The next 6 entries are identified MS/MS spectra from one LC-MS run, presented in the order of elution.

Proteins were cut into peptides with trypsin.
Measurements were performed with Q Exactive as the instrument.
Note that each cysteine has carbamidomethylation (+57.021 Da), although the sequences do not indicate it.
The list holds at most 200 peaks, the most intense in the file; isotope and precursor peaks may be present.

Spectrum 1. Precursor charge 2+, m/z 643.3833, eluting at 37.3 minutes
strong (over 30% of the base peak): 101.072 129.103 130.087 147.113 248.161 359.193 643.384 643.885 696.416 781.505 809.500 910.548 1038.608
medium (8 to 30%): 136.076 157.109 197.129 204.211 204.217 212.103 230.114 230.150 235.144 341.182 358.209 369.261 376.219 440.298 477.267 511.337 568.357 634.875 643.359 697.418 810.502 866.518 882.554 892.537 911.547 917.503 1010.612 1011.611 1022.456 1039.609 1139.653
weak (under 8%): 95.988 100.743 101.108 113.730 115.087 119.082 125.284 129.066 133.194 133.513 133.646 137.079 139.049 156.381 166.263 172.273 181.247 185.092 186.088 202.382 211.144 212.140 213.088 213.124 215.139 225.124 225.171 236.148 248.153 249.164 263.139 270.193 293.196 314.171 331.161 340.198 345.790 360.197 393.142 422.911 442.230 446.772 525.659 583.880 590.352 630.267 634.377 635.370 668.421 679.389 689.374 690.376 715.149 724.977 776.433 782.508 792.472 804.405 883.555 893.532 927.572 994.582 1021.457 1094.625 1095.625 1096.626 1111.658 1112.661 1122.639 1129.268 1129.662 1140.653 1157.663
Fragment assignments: Imm-Q = 101.07; Imm-K = 101.11; internal AG = 129.07; y1-H2O = 129.10; y1-NH3 = 130.09; y1 = 147.11; internal GQ = 186.09; internal LT-H2O = 197.13; internal TQ-H2O = 212.10; internal LT = 215.14; internal TQ = 230.11; y2-H2O = 230.15; y2 = 248.16; y2 iso1 = 249.16; b2 = 270.19; internal TQT = 331.16; b7-NH3++ = 340.20; y3-H2O = 358.21; y3-NH3 = 359.19; y3-NH3 iso1 = 360.20; b3 = 369.26; y3 = 376.22; b4 = 440.30; b9-H2O++ = 446.77; y4 = 477.27; b5 = 511.34; b6 = 568.36; y5 = 590.35; precursor-H2O++ = 634.38; precursor-NH3++ = 634.88; precursor++ = 643.38; precursor++ iso1 = 643.89; a7 = 668.42; b7-NH3 = 679.39; b7 = 696.42; b7 iso1 = 697.42; a8 = 781.51; a8 iso1 = 782.51; b8-NH3 = 792.47; b8 = 809.50; b8 iso1 = 810.50; a9 = 882.55; a9 iso1 = 883.56; b9-H2O = 892.54; b9-H2O iso1 = 893.53; b9 = 910.55; b9 iso1 = 911.55; y9 = 917.50; a10 = 1010.61; a10 iso1 = 1011.61; b10 = 1038.61; b10 iso1 = 1039.61; y11-H2O = 1111.66; y11-H2O iso1 = 1112.66; y11 = 1129.66; b11 = 1139.65; b11 iso1 = 1140.65
Proposed peptide: RLVAAGQLTQTK (0.99)
Mass error: +0.5 ppm; Residues whose order the peaks leave open: none

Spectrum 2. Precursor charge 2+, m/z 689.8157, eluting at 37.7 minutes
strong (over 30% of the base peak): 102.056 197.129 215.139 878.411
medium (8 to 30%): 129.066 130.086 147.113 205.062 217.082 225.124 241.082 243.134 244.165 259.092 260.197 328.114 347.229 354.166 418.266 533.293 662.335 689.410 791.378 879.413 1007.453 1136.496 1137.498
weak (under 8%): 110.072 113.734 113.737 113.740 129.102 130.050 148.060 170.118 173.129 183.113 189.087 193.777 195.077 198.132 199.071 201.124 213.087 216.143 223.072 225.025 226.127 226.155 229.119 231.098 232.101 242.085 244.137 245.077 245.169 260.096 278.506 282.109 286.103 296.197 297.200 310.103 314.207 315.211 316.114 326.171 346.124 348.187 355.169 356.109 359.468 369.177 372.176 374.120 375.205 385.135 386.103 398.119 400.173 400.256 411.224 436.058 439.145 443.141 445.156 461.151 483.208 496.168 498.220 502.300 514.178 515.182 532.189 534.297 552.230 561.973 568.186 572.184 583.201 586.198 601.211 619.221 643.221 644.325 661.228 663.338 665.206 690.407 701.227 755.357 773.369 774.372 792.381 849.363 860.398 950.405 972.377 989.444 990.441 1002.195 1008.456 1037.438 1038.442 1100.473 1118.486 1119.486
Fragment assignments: a1 = 102.06; y1-H2O = 129.10; y1-NH3 = 130.09; y1 = 147.11; internal SI-CO = 173.13; internal SI-H2O = 183.11; internal ES-CO = 189.09; internal ES-H2O = 199.07; internal SI = 201.12; a2 = 215.14; a2 iso1 = 216.14; internal ES = 217.08; b2-H2O = 225.12; b2-H2O iso1 = 226.13; internal EE-CO = 231.10; internal EE-CO iso1 = 232.10; internal EE-H2O = 241.08; internal EE-H2O iso1 = 242.09; b2 = 243.13; b2 iso1 = 244.14; internal ED = 245.08; internal EE = 259.09; internal EE iso1 = 260.10; y2 = 260.20; internal EDA = 316.11; internal EES-H2O = 328.11; internal EES = 346.12; y3 = 347.23; b3-H2O = 354.17; b3-H2O iso1 = 355.17; internal EED-H2O = 356.11; b3 = 372.18; internal EED = 374.12; y4-H2O = 400.26; y4 = 418.27; internal EEDA = 445.16; internal SEED = 461.15; b4-H2O = 483.21; y5 = 533.29; y5 iso1 = 534.30; y6-H2O = 644.33; y6 = 662.34; y6 iso1 = 663.34; y7-H2O = 773.37; y7-H2O iso1 = 774.37; y7 = 791.38; y7 iso1 = 792.38; y8-H2O = 860.40; y8 = 878.41; y8 iso1 = 879.41; y9-H2O = 989.44; y9-H2O iso1 = 990.44; y9 = 1007.45; y9 iso1 = 1008.46; y10-H2O = 1118.49; y10-H2O iso1 = 1119.49; y10 = 1136.50; y10 iso1 = 1137.50
Proposed peptide: EIEESEEDASIK (0.99)
Mass error: +1.5 ppm; Residues whose order the peaks leave open: E1-I2

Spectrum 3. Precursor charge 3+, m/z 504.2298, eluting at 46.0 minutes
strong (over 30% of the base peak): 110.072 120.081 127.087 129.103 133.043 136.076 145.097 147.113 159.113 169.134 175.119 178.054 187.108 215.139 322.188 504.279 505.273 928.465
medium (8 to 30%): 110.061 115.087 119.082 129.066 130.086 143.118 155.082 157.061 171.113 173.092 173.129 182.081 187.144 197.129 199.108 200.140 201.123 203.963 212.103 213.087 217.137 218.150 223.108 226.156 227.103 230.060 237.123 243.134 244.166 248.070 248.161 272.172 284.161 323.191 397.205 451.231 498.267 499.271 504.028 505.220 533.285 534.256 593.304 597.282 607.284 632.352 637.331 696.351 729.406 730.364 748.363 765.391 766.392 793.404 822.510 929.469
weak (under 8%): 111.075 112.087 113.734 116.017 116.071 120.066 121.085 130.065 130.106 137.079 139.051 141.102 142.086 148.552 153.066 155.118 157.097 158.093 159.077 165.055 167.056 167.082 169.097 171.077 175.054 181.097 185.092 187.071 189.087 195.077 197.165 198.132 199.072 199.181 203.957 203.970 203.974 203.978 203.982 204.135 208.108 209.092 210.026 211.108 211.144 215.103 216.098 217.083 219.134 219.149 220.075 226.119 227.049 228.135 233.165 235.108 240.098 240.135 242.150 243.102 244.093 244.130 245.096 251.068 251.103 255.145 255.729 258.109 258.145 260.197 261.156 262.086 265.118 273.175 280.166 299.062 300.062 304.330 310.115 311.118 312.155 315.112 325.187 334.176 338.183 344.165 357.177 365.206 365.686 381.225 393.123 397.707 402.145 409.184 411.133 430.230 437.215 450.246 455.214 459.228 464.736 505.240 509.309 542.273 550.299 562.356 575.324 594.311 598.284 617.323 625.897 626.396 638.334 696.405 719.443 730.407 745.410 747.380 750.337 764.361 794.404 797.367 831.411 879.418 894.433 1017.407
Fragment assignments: Imm-H = 110.07; Imm-H iso1 = 111.08; Imm-R-NH3 = 112.09; Imm-F = 120.08; Imm-F iso1 = 121.09; Imm-C(cam) = 133.04; Imm-Y = 136.08; Imm-Y iso1 = 137.08; a2 = 145.10; b2-H2O = 155.08; y1-NH3 = 158.09; b2 = 173.09; y1 = 175.12; b3-H2O = 315.11; y2 = 322.19; y2 iso1 = 323.19; y6++ = 365.69; internal CSY-H2O = 393.12; b4-H2O = 402.15; internal HGVD = 409.18; internal CSY = 411.13; y3 = 437.22; y8++ = 464.74; y5 = 593.30; y5 iso1 = 594.31; internal PTHGVD = 607.28; y6 = 730.36; y7 = 831.41; y8 = 928.47; y8 iso1 = 929.47
Proposed peptide: ATCSYPTHGVDFR (0.99)
Mass error: +0.3 ppm; Residues whose order the peaks leave open: A1-T2, C3-Y5, G9-V10

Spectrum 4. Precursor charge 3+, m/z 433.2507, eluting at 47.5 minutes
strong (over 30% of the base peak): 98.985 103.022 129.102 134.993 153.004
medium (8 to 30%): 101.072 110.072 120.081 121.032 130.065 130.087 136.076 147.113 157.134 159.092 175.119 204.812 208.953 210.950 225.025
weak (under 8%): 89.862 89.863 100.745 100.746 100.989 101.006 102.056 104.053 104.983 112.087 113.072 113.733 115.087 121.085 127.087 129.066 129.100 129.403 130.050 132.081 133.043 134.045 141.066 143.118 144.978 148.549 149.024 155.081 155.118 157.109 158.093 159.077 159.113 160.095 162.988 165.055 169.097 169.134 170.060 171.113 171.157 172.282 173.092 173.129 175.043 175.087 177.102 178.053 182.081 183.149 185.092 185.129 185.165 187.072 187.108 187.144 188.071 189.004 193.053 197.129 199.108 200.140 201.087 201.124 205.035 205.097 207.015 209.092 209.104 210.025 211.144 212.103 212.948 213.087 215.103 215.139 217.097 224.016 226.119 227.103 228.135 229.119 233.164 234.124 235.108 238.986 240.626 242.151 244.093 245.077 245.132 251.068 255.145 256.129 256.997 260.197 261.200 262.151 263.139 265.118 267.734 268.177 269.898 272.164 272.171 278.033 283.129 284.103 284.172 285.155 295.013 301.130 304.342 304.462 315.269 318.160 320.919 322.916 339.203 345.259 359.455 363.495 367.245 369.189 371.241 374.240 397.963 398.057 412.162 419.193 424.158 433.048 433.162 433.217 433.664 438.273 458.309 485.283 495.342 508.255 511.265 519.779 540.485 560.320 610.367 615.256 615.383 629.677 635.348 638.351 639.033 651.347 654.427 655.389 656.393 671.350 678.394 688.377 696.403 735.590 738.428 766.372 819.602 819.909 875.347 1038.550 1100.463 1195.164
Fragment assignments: Imm-Q = 101.07; Imm-R-NH3 = 112.09; y1-H2O = 129.10; y1-NH3 = 130.09; y1 = 147.11; Imm-W = 159.09; Imm-W iso1 = 160.10; b2-H2O = 226.12; b2-NH3 = 227.10; y2 = 260.20; y2 iso1 = 261.20; y3 = 374.24; b8-NH3++ = 511.27; b8++ = 519.78; y4 = 560.32; b5 = 610.37; y5-NH3 = 671.35; y5 = 688.38; b6 = 738.43; b8 = 1038.55
Proposed peptide: DKRPLQWNIK (0.90)
Mass error: +0.0 ppm; Residues whose order the peaks leave open: D1-L5

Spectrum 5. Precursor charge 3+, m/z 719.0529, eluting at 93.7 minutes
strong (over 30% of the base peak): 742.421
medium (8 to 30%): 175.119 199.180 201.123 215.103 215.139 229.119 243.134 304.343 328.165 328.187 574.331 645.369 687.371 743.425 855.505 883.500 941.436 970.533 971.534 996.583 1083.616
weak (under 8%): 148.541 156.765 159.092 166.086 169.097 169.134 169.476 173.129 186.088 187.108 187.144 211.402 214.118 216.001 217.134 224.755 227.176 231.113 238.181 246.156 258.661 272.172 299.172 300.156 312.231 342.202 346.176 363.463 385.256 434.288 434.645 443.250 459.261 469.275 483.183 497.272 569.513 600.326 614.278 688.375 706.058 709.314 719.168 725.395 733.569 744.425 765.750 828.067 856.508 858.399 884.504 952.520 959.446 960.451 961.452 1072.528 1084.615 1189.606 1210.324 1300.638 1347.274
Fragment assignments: internal AP = 169.10; y1 = 175.12; internal GGA = 186.09; internal II-CO = 199.18; internal ID-CO = 201.12; a2 = 215.14; internal II = 227.18; internal ID = 229.12; b2 = 243.13; y2 = 246.16; internal NIA = 299.17; b3 = 300.16; internal PFT-H2O = 328.17; internal IID = 342.20; internal PFT = 346.18; internal TIID = 443.25; internal PFTI = 459.26; internal PATNI = 497.27; y5 = 574.33; b7 = 614.28; y6 = 645.37; internal PFTIID = 687.37; internal PFTIID iso1 = 688.38; y7-NH3 = 725.40; y7 = 742.42; y7 iso1 = 743.43; y7 iso2 = 744.43; y8 = 855.51; y8 iso1 = 856.51; b9 = 858.40; b10-H2O = 941.44; y9-H2O = 952.52; b10 = 959.45; b10 iso1 = 960.45; y9 = 970.53; y9 iso1 = 971.53; b11 = 1072.53; y10 = 1083.62; y10 iso1 = 1084.62; b13 = 1300.64
Proposed peptide: LEGEGGAPFTIIDLPATNIAR (0.99)
Mass error: +2.2 ppm; Residues whose order the peaks leave open: L1-E2, E4-A7, P8-F9, T17-I19

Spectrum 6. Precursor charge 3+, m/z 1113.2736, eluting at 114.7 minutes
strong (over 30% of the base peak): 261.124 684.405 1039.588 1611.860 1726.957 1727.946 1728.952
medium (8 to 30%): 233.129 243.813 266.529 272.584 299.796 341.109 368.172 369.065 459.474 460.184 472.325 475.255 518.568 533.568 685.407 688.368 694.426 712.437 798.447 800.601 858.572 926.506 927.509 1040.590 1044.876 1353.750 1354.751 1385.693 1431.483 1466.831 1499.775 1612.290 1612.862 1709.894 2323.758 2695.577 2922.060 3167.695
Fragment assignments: internal PY-CO = 233.13; internal PY = 261.12; y4 = 472.33; internal PYIT = 475.26; y6 = 684.41; y6 iso1 = 685.41; internal PYITNV = 688.37; b7-H2O = 694.43; b7 = 712.44; y7 = 798.45; y8 = 926.51; y8 iso1 = 927.51; y9 = 1039.59; y9 iso1 = 1040.59; y12 = 1353.75; y12 iso1 = 1354.75; b13 = 1385.69; y13 = 1466.83; b15 = 1611.86; b15 iso1 = 1612.86; y15 = 1726.96; y15 iso1 = 1727.95; y15 iso2 = 1728.95
Proposed peptide: KGQVLSVSVEEDNIIPYITNVLQNPDLALR (0.90)
Mass error: +1.8 ppm; Residues whose order the peaks leave open: K1-V7, S8-N13, P16-Y17, T19-V21, P25-D26, L27-R30